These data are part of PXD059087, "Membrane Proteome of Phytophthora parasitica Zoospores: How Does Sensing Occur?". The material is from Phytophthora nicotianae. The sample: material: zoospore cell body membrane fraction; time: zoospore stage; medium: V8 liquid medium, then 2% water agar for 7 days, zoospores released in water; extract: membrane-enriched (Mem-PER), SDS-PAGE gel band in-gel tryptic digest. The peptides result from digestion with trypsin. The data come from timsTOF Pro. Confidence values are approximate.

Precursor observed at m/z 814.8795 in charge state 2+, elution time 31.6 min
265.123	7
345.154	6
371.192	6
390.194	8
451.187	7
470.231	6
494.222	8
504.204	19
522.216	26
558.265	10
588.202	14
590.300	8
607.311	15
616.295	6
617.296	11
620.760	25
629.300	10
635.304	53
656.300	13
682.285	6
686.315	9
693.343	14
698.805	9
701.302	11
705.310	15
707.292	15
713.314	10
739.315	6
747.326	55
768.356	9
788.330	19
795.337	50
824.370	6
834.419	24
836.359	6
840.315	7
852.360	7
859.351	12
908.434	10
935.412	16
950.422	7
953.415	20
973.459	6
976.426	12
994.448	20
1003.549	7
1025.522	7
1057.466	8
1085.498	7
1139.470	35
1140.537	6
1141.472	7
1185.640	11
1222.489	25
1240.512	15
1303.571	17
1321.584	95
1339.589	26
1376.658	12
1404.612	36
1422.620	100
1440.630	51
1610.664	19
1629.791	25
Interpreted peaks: 834.419: y9 | 994.448: y10 | 265.123: b2 | 451.187: b4 | 522.216: b5 | 635.304: b6 | 795.337: b7 | 852.360: b8 | 953.415: b9 | 1139.470: b11 | 1240.512: b12 | 1339.589: b13 | 1440.630: b14 | 976.426: y10-H2O | 504.204: b5-H2O | 617.296: b6-H2O | 1222.489: b12-H2O | 1321.584: b13-H2O | 1422.620: b14-H2O | 494.222: a5 | 607.311: a6 | 371.192: int ADAL
Best hit: TYADALC[+57.0215]GTGETVTAV
How sure: 0.99
Elemental formula: C68H109N17O27S; Error: +2.8 ppm; Explained intensity: 55%; Bond coverage: 11 of 15; Peptide ends: one end was not made by the enzyme; Order not shown by the fragments: T1-Y2, A3-D4, G10-E11, A15-V16